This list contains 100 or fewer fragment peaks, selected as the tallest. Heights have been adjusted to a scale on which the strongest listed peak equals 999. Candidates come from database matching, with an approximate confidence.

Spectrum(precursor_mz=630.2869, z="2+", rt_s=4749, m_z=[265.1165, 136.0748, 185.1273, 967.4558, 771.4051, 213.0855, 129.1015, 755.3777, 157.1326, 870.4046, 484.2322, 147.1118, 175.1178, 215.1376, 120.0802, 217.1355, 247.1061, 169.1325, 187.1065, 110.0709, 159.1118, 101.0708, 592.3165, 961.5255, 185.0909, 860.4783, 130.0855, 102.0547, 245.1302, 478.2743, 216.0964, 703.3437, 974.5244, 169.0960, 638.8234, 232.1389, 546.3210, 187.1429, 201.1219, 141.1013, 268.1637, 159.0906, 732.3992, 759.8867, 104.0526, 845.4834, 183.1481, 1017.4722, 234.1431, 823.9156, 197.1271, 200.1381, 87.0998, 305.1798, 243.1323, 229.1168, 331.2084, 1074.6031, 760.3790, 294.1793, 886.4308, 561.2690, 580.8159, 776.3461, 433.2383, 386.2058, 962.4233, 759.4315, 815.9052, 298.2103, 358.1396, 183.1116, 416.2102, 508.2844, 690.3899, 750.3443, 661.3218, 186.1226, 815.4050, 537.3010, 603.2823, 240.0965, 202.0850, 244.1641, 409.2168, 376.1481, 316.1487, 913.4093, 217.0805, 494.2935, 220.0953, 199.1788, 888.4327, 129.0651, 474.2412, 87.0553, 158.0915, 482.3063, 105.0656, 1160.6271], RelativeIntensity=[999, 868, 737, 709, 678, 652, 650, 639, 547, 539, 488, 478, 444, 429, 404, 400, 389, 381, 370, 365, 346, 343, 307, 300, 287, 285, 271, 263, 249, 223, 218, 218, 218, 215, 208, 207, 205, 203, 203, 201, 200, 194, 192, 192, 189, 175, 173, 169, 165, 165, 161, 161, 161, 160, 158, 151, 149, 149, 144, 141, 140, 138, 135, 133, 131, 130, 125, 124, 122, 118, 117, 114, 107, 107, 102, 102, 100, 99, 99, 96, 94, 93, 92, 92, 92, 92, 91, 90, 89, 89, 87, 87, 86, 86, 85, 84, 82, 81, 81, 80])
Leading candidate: EYPDYNFVGR
Conf.: firm, 99%
Runners-up: none found
Mods: none; Calculated mass: 1258.5619 Da; Mass error: -2.1 ppm; Matched intensity: 28%; Source protein: QKI, KH domain containing, RNA binding a (LOC115565784, A0A671VB44); Position in protein: 93-102
Fragment annotation: [(265.1165, "a2+"), (136.0748, "imm(Y)"), (967.4558, "y8+"), (755.3777, "y6+"), (870.4046, "y7+"), (484.2322, "y8++"), (175.1178, "y1+"), (120.0802, "imm(F)"), (592.3165, "y5+"), (102.0547, "a1+"), (478.2743, "y4+"), (232.1389, "y2+"), (331.2084, "y3+"), (376.1481, "YPD internal"), (87.0553, "imm(N)"), (158.0915, "y1-NH3+")]
Probable co-eluting peptide: VSVELTHSLFK/2 at m/z 630.35, with y1+ 147.1118, b2+ 187.1065, y2+ 294.1793, y4+ 494.2935, y6+ 732.3992, y7+ 845.4834, y8+ 974.5244, y10+ 1160.6271

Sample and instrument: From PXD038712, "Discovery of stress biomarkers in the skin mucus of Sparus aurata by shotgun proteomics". Sample species: Sparus aurata. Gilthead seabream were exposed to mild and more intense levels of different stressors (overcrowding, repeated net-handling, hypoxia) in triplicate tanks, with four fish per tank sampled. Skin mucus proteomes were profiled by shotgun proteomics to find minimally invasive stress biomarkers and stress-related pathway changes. Sample conditions: material: skin mucus; treatment: hypoxia. Proteolysis was carried out with trypsin. The instrument in this experiment was Q Exactive.